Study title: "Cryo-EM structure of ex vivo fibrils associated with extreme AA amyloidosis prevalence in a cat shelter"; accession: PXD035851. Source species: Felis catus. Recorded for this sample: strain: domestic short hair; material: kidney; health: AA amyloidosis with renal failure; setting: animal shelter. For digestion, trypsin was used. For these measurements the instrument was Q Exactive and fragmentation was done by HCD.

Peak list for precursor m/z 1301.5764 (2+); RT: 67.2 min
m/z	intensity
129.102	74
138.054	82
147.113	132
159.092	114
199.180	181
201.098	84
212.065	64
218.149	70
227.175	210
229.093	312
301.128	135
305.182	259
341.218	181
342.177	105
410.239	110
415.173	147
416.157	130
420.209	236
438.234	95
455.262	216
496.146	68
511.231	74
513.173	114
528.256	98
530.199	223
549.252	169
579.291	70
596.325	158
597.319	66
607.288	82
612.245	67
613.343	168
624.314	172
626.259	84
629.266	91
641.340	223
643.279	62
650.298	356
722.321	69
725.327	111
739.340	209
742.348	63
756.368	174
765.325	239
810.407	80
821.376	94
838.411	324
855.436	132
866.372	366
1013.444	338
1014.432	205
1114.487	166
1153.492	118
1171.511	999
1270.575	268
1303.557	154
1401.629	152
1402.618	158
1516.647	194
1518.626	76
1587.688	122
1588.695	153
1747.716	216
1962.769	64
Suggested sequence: LLNNWDVC[Carbamidomethyl]ADMVGTFTDTEDSAK
Probability: 99%
Other contenders: none
Elemental formula: C110H168N28O41S2; Precursor error: +0.7 ppm; Explained intensity: 78%; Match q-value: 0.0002; Taxon: Felis catus; Observed mass: 2601.138 Da; Residues the ladder does not order: none
Assigned peaks:
- 1171.511: y11
- 866.372: y8
- 650.298: y6
- 1013.444: y9
- 838.411: b7-NH3
- 229.093: int NN
- 1270.575: y12
- 305.182: y3
- 765.325: y7
- 420.209: y4
- 641.340: b5
- 530.199: int NNWD
- 455.262: b4
- 1747.716: y16
- 227.175: b2
- 739.340: b6-NH3
- 1516.647: y14
- 199.180: a2
- 341.218: b3
- 756.368: b6
- 624.314: b5-NH3
- 549.252: y5
- 613.343: a5
- 1114.487: y10
- 1588.695: y15 M+1
- 1401.629: y13
- 415.173: int NNW
- 301.128: int NW
- 855.436: b7
- 147.113: y1
- 416.157: int NWD
- 1587.688: y15
- 1153.492: y11-H2O
- 159.092: Imm-W
- 342.177: int LNN
- 528.256: int LNNW
- 438.234: b4-NH3
- 201.098: int NN-CO
- 129.102: y1-H2O
- 218.149: y2